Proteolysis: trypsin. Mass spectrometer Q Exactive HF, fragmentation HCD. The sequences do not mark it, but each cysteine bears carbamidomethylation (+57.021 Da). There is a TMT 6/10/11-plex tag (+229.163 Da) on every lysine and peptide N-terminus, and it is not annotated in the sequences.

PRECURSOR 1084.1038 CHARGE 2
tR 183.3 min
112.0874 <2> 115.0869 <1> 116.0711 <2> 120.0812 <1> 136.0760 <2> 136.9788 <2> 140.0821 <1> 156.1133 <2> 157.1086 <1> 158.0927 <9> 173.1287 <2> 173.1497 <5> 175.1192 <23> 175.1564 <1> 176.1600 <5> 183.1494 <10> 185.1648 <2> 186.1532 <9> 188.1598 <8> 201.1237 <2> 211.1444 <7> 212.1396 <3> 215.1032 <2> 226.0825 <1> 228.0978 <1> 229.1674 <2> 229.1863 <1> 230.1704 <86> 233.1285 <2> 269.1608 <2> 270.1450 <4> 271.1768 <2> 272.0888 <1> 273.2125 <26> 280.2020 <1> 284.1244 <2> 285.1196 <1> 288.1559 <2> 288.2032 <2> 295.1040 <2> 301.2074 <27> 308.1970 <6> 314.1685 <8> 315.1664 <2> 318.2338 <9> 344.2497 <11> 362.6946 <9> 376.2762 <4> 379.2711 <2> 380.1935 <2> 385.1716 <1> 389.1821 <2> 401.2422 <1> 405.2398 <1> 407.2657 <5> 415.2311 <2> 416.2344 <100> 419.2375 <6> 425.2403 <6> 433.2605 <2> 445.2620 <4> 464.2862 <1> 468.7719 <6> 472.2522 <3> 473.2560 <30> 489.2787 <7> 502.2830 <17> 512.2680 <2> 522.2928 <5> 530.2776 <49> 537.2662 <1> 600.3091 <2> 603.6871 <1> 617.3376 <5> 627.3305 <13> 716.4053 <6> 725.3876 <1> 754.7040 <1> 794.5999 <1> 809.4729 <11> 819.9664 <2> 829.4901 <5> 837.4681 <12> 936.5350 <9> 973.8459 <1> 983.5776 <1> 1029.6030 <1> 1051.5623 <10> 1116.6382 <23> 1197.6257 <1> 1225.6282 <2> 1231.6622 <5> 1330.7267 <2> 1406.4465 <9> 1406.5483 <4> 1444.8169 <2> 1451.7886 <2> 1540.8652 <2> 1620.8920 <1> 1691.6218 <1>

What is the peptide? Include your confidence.
ADGGPPLVDSSILVQGGSLR
Match confidence: 99%
Also possible: nothing close

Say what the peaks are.
- 112.0874: immonium R-NH3
- 157.1086: y1-H2O
- 158.0927: y1-NH3
- 173.1287: int(SI-CO)
- 175.1192: y1
- 183.1494: int(PL-CO)
- 201.1237: int(SI)
- 211.1444: int(PL)
- 215.1032: int(VD)
- 230.1704: tag ion
- 270.1450: int(SSI-H2O)
- 271.1768: y2-NH3
- 273.2125: a1
- 288.1559: int(SSI)
- 288.2032: y2
- 301.2074: b1
- 308.1970: int(PPL)
- 315.1664: int(GGSL)
- 401.2422: int(SSIL)
- 407.2657: int(PPLV)
- 415.2311: y4-NH3
- 416.2344: b2
- 425.2403: int(PLVD)
- 445.2620: a3
- 472.2522: y5-NH3
- 473.2560: b3
- 489.2787: y5
- 502.2830: a4
- 512.2680: b4-H2O
- 522.2928: int(PPLVD)
- 530.2776: b4
- 600.3091: y6-NH3
- 617.3376: y6
- 627.3305: b5
- 716.4053: y7
- 809.4729: a7
- 829.4901: y8
- 837.4681: b7
- 936.5350: b8
- 1029.6030: y10
- 1051.5623: b9
- 1116.6382: y11
- 1197.6257: a11
- 1225.6282: b11
- 1231.6622: y12
- 1330.7267: y13
- 1451.7886: b13
- 1540.8652: y15
- 1620.8920: y16-NH3

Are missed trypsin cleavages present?
No.

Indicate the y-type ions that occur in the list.
y1, y2, y5, y6, y7, y8, y10, y11, y12, y13 and y15.

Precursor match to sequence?
From the calculated m/z, 1084.0996, an error of +3.8 ppm follows.